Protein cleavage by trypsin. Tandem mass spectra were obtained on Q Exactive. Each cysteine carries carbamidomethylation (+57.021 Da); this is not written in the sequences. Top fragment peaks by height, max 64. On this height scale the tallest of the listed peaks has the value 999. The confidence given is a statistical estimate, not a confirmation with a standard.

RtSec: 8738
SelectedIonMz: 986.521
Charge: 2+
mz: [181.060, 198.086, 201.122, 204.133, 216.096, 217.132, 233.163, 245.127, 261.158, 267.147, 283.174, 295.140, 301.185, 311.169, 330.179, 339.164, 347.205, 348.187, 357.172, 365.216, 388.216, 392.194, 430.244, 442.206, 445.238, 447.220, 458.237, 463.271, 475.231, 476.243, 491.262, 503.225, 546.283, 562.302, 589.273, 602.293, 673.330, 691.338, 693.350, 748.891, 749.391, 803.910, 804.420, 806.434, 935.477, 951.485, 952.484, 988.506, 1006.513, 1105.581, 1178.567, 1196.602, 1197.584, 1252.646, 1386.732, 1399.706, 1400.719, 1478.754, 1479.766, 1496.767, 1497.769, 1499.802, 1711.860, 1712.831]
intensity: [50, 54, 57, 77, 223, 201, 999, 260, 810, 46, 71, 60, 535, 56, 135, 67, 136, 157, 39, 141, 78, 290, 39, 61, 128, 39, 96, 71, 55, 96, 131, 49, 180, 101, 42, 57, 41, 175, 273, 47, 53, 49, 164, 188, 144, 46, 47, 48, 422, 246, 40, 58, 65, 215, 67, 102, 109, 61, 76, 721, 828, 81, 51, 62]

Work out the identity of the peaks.
204.133 is y2 +GK, 301.185 is y3 +P, 388.216 is y4 +S, 445.238 is y5 +G, 546.283 is y6 +T, 693.350 is y7 +F, 806.434 is y8 +I, 935.477 is y9 +E, 1006.513 is y10 +A, 1105.581 is y11 +V, 1252.646 is y12 +F, 1399.706 is y13 +F, 1496.767 is y14 +P, 748.891 is y14^2, 1711.860 is y16 +SQ, 261.158 is b2 +FL, 348.187 is b3 +S, 476.243 is b4 +Q, 283.174 is y3-H2O, 988.506 is y10-H2O, 1478.754 is y14-H2O, 803.910 is y15-H2O^2, 330.179 is b3-H2O, 458.237 is b4-H2O, 233.163 is a2, 198.086 is SQ-H2O internal, 201.122 is LS internal, 216.096 is SQ internal, 217.132 is PF-CO internal, 245.127 is PF internal, 267.147 is FF-CO internal, 295.140 is FF internal, 392.194 is PFF internal, 447.220 is FVAE internal, 491.262 is PFFV internal, 562.302 is PFFVA internal, 691.338 is PFFVAE internal, 749.391 is y14^2 13C, 1400.719 is y13 13C, 1479.766 is y14-H2O 13C, 1497.769 is y14 13C

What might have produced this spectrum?
FLSQPFFVAEIFTGSPGK (prob. 0.90)

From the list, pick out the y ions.
y2, y3, y4, y5, y6, y7, y8, y9, y10, y11, y12, y13, y14 and y16.

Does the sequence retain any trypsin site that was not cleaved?
Zero missed sites.

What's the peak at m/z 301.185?
The peak at m/z 301.185 comes from y3, that is, the last 3 residues (PGK), charge 1+.